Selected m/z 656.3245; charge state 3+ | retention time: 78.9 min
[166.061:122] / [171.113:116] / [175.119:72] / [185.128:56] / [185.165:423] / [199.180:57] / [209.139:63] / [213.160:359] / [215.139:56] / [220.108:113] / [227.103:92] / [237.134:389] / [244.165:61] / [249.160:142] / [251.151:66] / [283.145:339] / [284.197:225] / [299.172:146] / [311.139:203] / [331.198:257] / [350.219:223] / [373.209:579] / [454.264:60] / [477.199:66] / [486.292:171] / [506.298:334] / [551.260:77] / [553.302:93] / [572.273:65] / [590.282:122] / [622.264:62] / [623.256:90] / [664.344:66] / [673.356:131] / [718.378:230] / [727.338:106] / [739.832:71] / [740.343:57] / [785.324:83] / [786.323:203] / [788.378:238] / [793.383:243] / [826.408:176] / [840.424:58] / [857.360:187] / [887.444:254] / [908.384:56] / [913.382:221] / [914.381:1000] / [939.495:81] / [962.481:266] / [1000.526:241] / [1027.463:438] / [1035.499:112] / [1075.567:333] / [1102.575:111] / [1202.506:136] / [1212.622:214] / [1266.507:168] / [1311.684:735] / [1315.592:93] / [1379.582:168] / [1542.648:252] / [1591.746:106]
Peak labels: y7 = 908.384, y10 = 1266.507, y11 = 1379.582, y12 = 1542.648, b2 = 213.160, y10-64 = 1202.506, y11-64 = 1315.592, a2 = 185.165
Best match: VLVIYLDENHFDM(+15.99)QSK, probability 0.90
Elemental formula: C88H135N21O28S
Calculated mass: 1965.9506 Da
Matched intensity: 14%
Observed mass: 1965.952 Da
Probably co-isolated: VHLFDVDIPEK, charge 2, m/z 656.35; its peaks: b2 = 237.134, b3 = 350.219, y3 = 373.209, y4 = 486.292, b7 = 826.408, b8 = 939.495, y8 = 962.481, y9 = 1075.567, y10 = 1212.622

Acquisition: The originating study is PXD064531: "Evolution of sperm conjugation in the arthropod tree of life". Recorded for this sample: organism: Cuerna striata; material: spermatostyles (pooled from several males); extract: SDS-PAGE gel slice, in-gel tryptic digest; fraction: gel slice 4. Enzymatic digestion was performed using trypsin. Analysis was carried out on Orbitrap Fusion Lumos.